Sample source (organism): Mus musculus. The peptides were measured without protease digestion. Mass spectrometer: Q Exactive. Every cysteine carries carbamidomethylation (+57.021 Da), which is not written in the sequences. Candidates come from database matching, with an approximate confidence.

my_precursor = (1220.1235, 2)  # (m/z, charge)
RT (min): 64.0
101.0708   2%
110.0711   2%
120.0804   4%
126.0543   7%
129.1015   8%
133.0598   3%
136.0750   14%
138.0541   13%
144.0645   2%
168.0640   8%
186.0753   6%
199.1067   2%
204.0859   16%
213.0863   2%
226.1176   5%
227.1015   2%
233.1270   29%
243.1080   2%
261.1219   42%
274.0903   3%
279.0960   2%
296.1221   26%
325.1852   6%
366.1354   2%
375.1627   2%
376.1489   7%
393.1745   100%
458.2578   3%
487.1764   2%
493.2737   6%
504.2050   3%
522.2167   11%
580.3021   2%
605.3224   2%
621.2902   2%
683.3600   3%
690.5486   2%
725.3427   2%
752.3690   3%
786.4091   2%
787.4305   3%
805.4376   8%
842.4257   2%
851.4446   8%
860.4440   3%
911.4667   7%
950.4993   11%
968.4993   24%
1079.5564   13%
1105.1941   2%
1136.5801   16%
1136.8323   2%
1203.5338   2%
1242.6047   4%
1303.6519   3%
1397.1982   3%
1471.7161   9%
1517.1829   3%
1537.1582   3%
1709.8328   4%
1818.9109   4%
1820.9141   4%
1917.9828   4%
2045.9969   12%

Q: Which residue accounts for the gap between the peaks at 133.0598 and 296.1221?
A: It works out to 163.0623, which fits tyrosine (Y) (residue mass 163.0633).

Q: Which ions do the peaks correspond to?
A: y1 at 133.0598, y2 at 296.1221, y3 at 393.1745, y4 at 522.2167, y5 at 621.2902, y12 at 1303.6519, y14 at 1471.7161, b4 at 458.2578, b5 at 605.3224, b7 at 805.4376, b8 at 968.4993, b10 at 1136.5801, b16++ at 860.4440, y2-NH3 at 279.0960, y3-H2O at 375.1627, y3-NH3 at 376.1489, y4-H2O at 504.2050, b2-NH3 at 199.1067, b7-H2O at 787.4305, b8-H2O at 950.4993, b16-H2O++ at 851.4446, internal PQ at 226.1176, internal EP at 227.1015, internal YP-CO at 233.1270, internal YP at 261.1219, internal PQV at 325.1852, internal PAPQV at 493.2737, internal PAPQVS at 580.3021, immonium Q at 101.0708, immonium F at 120.0804, immonium Y at 136.0750

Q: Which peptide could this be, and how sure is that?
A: SKLEFSIYPAPQVSTAVVEPYN, firm, 99%

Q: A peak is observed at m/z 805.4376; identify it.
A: The peak at m/z 805.4376 belongs to b7, i.e. the first 7 residues (SKLEFSI), charge 1+.